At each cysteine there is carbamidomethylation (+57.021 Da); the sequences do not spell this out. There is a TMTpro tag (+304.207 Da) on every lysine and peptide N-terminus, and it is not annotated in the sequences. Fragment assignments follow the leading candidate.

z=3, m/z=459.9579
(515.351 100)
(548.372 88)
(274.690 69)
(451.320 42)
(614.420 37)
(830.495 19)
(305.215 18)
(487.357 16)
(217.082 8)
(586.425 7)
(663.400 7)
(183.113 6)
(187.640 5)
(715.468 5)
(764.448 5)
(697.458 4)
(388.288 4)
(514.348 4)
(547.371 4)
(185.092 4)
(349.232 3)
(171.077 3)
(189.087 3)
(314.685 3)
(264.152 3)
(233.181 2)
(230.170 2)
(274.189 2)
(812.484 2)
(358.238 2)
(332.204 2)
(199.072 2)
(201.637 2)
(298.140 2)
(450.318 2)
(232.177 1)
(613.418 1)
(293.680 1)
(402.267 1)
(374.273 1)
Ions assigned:
mz,ion
515.351,b2
548.372,y2
274.690,y2(2+)
451.320,y1
614.420,b3
830.495,b5
305.215,tag ion
487.357,a2
217.082,internal-TD
586.425,a3
663.400,y3
715.468,b4
764.448,y4
697.458,b4-H2O
189.087,internal-TD-CO
812.484,b5-H2O
332.204,y3(2+)
199.072,internal-TD-H2O
402.267,b1
374.273,a1
Suggested sequence: PLVTDPK, very strong
Theoretical neutral mass: 1376.8524 Da
Precursor mass error: -0.4 ppm
Bonds covered: 6 of 6
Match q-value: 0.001
Protein match: Glycerol-3-phosphate dehydrogenase, mitochondrial (Gpd2, Q64521)
Residues: 403-409
Residues the ladder does not order: none

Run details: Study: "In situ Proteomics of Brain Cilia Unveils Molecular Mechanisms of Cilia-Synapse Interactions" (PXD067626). In terms of species, the sample is from Mus musculus. Sample details: extract: streptavidin-enriched biotinylated proteins; fraction: fraction 7. Proteins were subjected to digestion with trypsin. Method used for fragmentation: HCD.